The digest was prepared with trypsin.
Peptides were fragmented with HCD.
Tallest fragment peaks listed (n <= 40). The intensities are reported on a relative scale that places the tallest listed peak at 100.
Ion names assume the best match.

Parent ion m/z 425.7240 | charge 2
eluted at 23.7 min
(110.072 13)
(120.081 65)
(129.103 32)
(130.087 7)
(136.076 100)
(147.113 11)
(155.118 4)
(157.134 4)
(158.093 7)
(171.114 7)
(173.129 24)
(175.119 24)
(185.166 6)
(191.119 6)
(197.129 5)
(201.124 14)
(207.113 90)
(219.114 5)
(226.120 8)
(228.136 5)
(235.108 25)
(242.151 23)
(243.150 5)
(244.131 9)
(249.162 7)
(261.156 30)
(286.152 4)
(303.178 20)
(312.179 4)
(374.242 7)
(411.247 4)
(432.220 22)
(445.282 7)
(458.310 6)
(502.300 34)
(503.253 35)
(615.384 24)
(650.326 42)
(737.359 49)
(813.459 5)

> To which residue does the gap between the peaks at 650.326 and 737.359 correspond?
The interval measures 87.033 and matches serine (S), residue mass 87.032.

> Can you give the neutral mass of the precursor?
A neutral mass of 849.433 Da follows from (m/z − 1.00728) × 2.

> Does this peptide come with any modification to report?
Negative.

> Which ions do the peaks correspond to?
175.12 is y_1 +R, 303.18 is y_3 +GA, 432.22 is y_4 +E, 650.33 is y_6 +FA, 737.36 is y_7 +S, 201.12 is b_2 +LS, 158.09 is y_1-NH3, 286.15 is y_3-NH3, 173.13 is a_2, 120.08 is Imm-F

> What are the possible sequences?
LSFAEGAR
Confidence: 0.99

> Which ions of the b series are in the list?
b2.

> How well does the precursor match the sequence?
The theoretical value, m/z 425.7245, yields a relative error of -1.2 ppm.

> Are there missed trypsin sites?
Missed cleavages: none.